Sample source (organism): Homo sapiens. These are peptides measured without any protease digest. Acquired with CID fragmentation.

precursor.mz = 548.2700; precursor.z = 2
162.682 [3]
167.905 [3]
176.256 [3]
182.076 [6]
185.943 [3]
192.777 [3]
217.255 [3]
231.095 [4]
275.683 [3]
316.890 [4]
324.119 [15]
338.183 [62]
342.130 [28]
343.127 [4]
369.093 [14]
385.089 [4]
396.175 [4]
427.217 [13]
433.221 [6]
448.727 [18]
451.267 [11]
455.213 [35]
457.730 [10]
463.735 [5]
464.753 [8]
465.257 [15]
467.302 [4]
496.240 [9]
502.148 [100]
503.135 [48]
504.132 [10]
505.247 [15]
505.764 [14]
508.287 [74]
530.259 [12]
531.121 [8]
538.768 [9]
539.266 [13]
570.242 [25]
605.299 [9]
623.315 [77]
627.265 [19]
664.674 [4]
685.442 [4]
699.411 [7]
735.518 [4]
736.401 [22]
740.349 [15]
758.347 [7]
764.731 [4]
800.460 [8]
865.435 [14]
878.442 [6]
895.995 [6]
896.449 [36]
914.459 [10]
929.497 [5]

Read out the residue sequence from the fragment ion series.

Neutral precursor mass: 1094.525 Da, from m/z 548.2700 at charge 2+.

Reading from the C-terminal end, the y series starts at water plus a proton (19.018):
y2 338.183: +319.165 = a gap, perhaps R + Y
y3 451.267: +113.084 = L/I
y4 508.287: +57.020 = G
y5 623.315: +115.028 = D
y6 736.401: +113.086 = L/I
y7 865.435: +129.034 = E
From the final y ion to the whole peptide (MH+): 230.10 = a gap, perhaps E + T, or M + V

b series, read from the N-terminus, beginning at a proton (1.007):
b2 231.095: +230.088 = a gap, perhaps E + T
b? 758.347: +527.252 = an unassigned stretch
b? 914.459: +156.112 = R
From: last b ion; to: whole peptide (MH+ - H2O); difference: 163.06 = Y

Together the steps give (230.088 Da)ELDGLRY, with each open stretch written as its mass. Leu and Ile weigh the same, so both are written L.

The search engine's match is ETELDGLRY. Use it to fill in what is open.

The gap of 230.088 is ET, calculated 230.090.
Peptide mass: 1094.524 Da (calculated).

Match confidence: 0.99
Fragment assignments:
231.095 → b2
338.183 → y2
342.130 → b3-18
433.221 → y7^2
448.727 → b8-18^2
451.267 → y3
455.213 → b4-18
457.730 → b8^2
508.287 → y4
539.266 → precursor-18^2
570.242 → b5-18
605.299 → y5-18
623.315 → y5
627.265 → b6-18
736.401 → y6
740.349 → b7-18
758.347 → b7
865.435 → y7
896.449 → b8-18
914.459 → b8